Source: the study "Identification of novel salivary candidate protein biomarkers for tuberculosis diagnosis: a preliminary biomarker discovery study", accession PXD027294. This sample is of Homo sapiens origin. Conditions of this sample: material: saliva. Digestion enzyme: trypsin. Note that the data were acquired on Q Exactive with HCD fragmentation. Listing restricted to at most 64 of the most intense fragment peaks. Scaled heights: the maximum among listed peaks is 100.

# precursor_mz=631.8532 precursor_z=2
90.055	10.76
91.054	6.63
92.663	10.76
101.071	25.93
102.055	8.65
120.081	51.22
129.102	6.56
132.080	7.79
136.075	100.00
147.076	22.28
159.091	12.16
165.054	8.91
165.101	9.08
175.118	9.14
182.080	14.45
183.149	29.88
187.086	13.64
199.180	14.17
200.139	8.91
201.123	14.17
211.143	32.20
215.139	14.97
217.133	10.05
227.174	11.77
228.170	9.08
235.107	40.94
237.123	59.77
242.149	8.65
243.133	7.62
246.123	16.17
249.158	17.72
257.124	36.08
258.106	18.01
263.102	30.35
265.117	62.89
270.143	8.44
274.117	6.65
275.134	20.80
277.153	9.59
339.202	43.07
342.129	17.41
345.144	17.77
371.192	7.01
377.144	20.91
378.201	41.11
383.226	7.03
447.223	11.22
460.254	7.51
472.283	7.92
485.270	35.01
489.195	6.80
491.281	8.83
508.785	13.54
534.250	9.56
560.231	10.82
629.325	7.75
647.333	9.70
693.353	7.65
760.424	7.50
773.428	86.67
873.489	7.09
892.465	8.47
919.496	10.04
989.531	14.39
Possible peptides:
1. TYLISSIPLQGA (99%)
Elemental formula: C58H95N13O18
Theoretical neutral mass: 1261.6918 Da
Share of listed intensity explained: 41%
From protein: Prolactin-inducible protein (PIP, P12273)
Specificity: one end was not made by the enzyme
Labelled peaks:
90.055	10.76 (y1+)
91.054	6.63 (n/a)
92.663	10.76 (n/a)
101.071	25.93 (Q immonium)
102.055	8.65 (n/a)
120.081	51.22 (n/a)
129.102	6.56 (n/a)
132.080	7.79 (n/a)
136.075	100.00 (Y immonium)
147.076	22.28 (y2+)
159.091	12.16 (n/a)
165.054	8.91 (n/a)
165.101	9.08 (n/a)
175.118	9.14 (n/a)
182.080	14.45 (n/a)
183.149	29.88 (n/a)
187.086	13.64 (n/a)
199.180	14.17 (n/a)
200.139	8.91 (n/a)
201.123	14.17 (n/a)
211.143	32.20 (n/a)
215.139	14.97 (n/a)
217.133	10.05 (n/a)
227.174	11.77 (n/a)
228.170	9.08 (n/a)
235.107	40.94 (n/a)
237.123	59.77 (a2+)
242.149	8.65 (n/a)
243.133	7.62 (n/a)
246.123	16.17 (n/a)
249.158	17.72 (n/a)
257.124	36.08 (y3-H2O+)
258.106	18.01 (y3-NH3+)
263.102	30.35 (n/a)
265.117	62.89 (b2+)
270.143	8.44 (n/a)
274.117	6.65 (n/a)
275.134	20.80 (y3+)
277.153	9.59 (n/a)
339.202	43.07 (internal PLQ)
342.129	17.41 (n/a)
345.144	17.77 (n/a)
371.192	7.01 (y4-NH3+)
377.144	20.91 (n/a)
378.201	41.11 (b3+)
383.226	7.03 (n/a)
447.223	11.22 (n/a)
460.254	7.51 (n/a)
472.283	7.92 (n/a)
485.270	35.01 (y5+)
489.195	6.80 (n/a)
491.281	8.83 (b4+)
508.785	13.54 (n/a)
534.250	9.56 (n/a)
560.231	10.82 (n/a)
629.325	7.75 (n/a)
647.333	9.70 (b6-H2O+)
693.353	7.65 (n/a)
760.424	7.50 (b7-H2O+)
773.428	86.67 (n/a)
873.489	7.09 (n/a)
892.465	8.47 (n/a)
919.496	10.04 (n/a)
989.531	14.39 (n/a)